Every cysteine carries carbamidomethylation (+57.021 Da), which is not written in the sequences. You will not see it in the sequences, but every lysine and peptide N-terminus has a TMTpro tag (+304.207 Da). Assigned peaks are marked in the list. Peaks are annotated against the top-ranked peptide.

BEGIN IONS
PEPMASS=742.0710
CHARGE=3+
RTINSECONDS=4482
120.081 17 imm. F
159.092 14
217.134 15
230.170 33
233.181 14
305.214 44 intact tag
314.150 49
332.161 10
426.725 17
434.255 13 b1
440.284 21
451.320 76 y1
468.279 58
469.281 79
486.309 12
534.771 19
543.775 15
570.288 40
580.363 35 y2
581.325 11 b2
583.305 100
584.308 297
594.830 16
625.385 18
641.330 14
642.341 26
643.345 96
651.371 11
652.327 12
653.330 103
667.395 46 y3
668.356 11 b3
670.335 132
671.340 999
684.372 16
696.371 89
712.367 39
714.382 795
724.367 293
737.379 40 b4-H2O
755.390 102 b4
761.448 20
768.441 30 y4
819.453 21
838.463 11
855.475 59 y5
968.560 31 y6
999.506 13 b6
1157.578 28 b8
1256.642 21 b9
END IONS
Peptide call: EFSSPFSAVISTSEK, probability 90%
Modifications: only the fixed ones; Elemental formula: C88[13C]14H160N18[15N]4O32; Calculated monoisotopic mass: 2223.1920 Da; Precursor mass error: -0.4 ppm; Intensity explained: 14%; From protein: Inositol polyphosphate 1-phosphatase (Inpp1, P49442); Protein positions: 252-266; Taxon: Mus musculus

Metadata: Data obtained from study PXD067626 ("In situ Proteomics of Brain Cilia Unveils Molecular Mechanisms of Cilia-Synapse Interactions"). The sample under study is from Mus musculus. Sample details: extract: streptavidin-enriched biotinylated proteins; fraction: fraction 8. The protease here was trypsin. Dissociation method: HCD.